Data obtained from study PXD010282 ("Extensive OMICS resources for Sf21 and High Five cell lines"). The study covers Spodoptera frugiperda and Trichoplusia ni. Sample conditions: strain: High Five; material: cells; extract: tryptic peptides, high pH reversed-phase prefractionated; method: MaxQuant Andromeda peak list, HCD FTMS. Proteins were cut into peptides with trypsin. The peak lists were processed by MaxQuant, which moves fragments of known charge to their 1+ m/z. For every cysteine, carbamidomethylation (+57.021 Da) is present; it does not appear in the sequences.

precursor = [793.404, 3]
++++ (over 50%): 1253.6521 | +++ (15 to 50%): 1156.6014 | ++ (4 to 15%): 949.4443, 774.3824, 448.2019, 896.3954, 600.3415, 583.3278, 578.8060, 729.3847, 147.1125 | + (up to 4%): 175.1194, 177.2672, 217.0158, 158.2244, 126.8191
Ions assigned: y1 = 175.1194 | y5 = 600.3415 | y10 = 1156.6014 | y10²⁺ = 578.8060 | y11 = 1253.6521 | y5-NH3 = 583.3278 | b8-NH3 = 896.3954
Plausible peptides:
  M(ox)PIDPNQTVLPPETQTPTINR	60%